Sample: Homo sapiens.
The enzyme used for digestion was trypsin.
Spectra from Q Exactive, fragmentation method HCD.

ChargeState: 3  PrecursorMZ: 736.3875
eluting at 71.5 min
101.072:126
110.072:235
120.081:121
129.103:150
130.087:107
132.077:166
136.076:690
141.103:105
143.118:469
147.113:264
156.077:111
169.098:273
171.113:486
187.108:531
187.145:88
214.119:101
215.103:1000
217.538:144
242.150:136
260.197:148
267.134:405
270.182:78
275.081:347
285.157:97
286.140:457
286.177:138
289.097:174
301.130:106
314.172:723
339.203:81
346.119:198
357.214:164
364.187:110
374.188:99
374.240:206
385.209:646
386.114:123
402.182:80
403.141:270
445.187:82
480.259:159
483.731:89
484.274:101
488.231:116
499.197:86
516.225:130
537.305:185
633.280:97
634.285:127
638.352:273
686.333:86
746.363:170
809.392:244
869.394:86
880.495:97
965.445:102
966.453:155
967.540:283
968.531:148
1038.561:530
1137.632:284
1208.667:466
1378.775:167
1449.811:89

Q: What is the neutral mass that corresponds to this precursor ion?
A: The neutral mass is 2206.141 Da, from (m/z − 1.00728) × 3.

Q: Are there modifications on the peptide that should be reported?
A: Yes, specifically carbamidomethylation on C7 and a diglycine remnant of ubiquitin on K15.

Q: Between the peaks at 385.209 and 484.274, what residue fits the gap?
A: The peaks are 99.065 apart, matching valine (V) with residue mass 99.068.

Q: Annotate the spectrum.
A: y1+ = 147.113, y2+ = 260.197, y3+ = 374.240, y4+ = 537.305, y5+ = 638.352, y6+ = 880.495, y8+ = 1038.561, y9+ = 1137.632, y10+ = 1208.667, y12+ = 1378.775, y13+ = 1449.811, b2+ = 215.103, b3+ = 314.172, b4+ = 385.209, b5+ = 484.274, y1-H2O+ = 129.103, y1-NH3+ = 130.087, y3-NH3+ = 357.214, a2+ = 187.108, a3+ = 286.177, internal VA-CO = 143.118, internal VA = 171.113, internal VN = 214.119, internal AGI = 242.150, internal VAV = 270.182, internal NC[Carbamidomethyl] = 275.081, internal AVN = 285.157, internal DVA = 286.140, internal C[Carbamidomethyl]AG = 289.097, internal NC[Carbamidomethyl]A = 346.119, internal C[Carbamidomethyl]AGI = 402.182, internal NC[Carbamidomethyl]AG = 403.141, internal AVNC[Carbamidomethyl] = 445.187, Y immonium = 136.076

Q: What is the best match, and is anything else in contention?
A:
1. VDVAVNC[Carbamidomethyl]AGIAVASK[GG]TYNLK | 99%

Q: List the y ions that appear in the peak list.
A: y1, y2, y3, y4, y5, y6, y8, y9, y10, y12 and y13.

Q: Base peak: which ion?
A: m/z 215.103, ion b2+, the first 2 residues (VD), charge 1+.

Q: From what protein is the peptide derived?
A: 3-hydroxyacyl-CoA dehydrogenase type-2 (HSD17B10, Q99714), residues 85 to 104.